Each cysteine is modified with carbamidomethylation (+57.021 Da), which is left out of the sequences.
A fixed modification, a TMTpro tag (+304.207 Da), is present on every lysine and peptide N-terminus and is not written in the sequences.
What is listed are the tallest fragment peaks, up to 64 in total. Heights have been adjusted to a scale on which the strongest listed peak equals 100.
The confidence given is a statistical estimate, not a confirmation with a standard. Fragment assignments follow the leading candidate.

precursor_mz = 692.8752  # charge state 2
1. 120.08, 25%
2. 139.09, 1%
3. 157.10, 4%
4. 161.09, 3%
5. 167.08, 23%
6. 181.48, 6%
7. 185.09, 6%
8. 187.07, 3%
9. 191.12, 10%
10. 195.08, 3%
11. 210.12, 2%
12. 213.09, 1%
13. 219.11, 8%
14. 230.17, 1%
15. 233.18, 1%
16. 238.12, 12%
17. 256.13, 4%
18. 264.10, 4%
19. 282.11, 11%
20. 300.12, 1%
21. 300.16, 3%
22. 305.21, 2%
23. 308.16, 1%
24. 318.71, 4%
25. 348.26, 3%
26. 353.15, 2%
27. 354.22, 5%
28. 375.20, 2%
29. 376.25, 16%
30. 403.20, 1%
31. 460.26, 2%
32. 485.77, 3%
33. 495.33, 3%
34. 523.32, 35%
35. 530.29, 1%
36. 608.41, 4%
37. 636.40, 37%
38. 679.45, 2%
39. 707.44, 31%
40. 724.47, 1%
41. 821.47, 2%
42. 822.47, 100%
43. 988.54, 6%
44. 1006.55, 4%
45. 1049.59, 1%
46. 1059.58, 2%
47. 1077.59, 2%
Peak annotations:
y2 +AA	161.09
y3 +F	308.16
b1 +A	376.25
b2 +F	523.32
b3 +L	636.40
b4 +A	707.44
b5 +D	822.47
b7 +PS	1006.55
b8 +A	1077.59
b7-H2O	988.54
b8-H2O	1059.58
a1	348.26
a2	495.33
a3	608.41
a4	679.45
a8	1049.59
internal PS-CO	157.10
internal PS-H2O	167.08
internal PS	185.09
internal AD	187.07
internal AF-CO	191.12
internal DP	213.09
internal AF	219.11
internal PSA-H2O	238.12
internal PSA	256.13
internal DPS-H2O	282.11
internal DPS	300.12
internal LAD	300.16
internal PSAF	403.20
imm. F	120.08
cleaved tag	305.21
Interpretation: AFLADPSAFAA
Chance of being right: 99%
Modified residues: only the fixed ones | Mass error: -0.0 ppm | Share of listed intensity explained: 90% | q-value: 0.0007 | Source protein: Large ribosomal subunit protein uL10 (Rplp0, P14869) | Protein positions: 267-277 | Measured neutral mass: 1383.736 Da

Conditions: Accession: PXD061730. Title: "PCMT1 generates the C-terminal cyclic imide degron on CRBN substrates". The study's record names Homo sapiens and Mus musculus. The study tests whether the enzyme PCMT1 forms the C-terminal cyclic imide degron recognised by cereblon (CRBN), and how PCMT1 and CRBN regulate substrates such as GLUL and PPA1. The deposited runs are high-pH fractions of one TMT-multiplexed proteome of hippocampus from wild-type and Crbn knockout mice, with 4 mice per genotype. Conditions of this sample: run type: fraction series; material: hippocampus; tmt channels: wild type and Crbn knockout mice (4 each); fraction: 4. The proteins were cleaved with trypsin. Spectra from Orbitrap Eclipse, fragmentation method HCD.